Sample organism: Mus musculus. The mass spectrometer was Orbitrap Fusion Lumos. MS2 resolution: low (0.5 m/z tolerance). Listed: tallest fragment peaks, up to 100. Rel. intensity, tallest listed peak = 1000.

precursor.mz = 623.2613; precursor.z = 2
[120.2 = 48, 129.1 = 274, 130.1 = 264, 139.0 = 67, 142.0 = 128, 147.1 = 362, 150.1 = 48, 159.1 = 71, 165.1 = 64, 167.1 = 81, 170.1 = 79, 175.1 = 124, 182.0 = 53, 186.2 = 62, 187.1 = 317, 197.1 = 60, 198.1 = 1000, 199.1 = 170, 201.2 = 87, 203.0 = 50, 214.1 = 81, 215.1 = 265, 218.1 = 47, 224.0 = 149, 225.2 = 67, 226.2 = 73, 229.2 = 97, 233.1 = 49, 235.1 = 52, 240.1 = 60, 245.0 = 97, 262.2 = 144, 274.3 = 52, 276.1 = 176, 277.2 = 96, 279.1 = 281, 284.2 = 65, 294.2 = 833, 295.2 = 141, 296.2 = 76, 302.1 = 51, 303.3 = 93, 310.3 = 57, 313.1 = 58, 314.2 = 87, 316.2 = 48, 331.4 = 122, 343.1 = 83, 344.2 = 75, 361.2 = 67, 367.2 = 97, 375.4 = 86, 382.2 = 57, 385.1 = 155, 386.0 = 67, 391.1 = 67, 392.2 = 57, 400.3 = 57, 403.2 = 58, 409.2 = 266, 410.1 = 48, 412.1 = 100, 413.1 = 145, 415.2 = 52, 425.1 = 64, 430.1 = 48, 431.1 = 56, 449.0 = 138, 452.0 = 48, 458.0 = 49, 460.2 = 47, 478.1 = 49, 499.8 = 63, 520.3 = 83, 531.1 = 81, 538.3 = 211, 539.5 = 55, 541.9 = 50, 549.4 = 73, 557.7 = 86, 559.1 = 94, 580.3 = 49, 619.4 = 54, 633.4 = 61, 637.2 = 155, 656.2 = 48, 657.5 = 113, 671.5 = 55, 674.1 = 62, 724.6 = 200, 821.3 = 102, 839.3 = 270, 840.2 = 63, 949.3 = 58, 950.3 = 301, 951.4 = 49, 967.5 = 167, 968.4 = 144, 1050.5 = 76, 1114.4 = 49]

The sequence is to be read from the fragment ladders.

The precursor ion at m/z 623.2613 carries charge 2+, so its neutral mass is 1244.508 Da.

y ions, from the C-terminus, starting at water plus a proton (19.018):
y1 147.1: +128.1 = K/Q
y2 294.2: +147.1 = F
y3 409.2: +115.0 = D
y4 538.3: +129.1 = E
y5 637.2: +98.9 = V
y7 839.3: +202.1 = a gap that fits A + M, or C + V, or D + S, or T + T (order open)
y8 967.5: +128.2 = K/Q
y9 1114.4: +146.9 = tentatively F, or M(+15.99)
From the end of the y ladder to the whole peptide (MH+): 131.1 = M

Together the steps give M[gap 146.9](K/Q)[gap 202.1]VEDF(K/Q), with each open stretch written as its mass.

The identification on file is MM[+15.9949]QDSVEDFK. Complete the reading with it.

M[+15.9949] accounts for the 146.9 gap (calc. 147.035).
DS accounts for the 202.1 gap (calc. 202.059).
Calculated mass 1244.505 Da; observed 1244.508 Da.

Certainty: 98%
Peak assignments: y(1)-18 129.1; y(1) 147.1; y(2)-18 276.1; b(2) 279.1; y(2) 294.2; y(3)-18 391.1; y(3) 409.2; y(3) isotope 410.1; y(4)-18 520.3; y(4) 538.3; y(9)^2+ 557.7; y(5)-18 619.4; y(5) 637.2; y(7) 839.3; y(7) isotope 840.2; y(8)-18 949.3; y(8) 967.5; y(9) 1114.4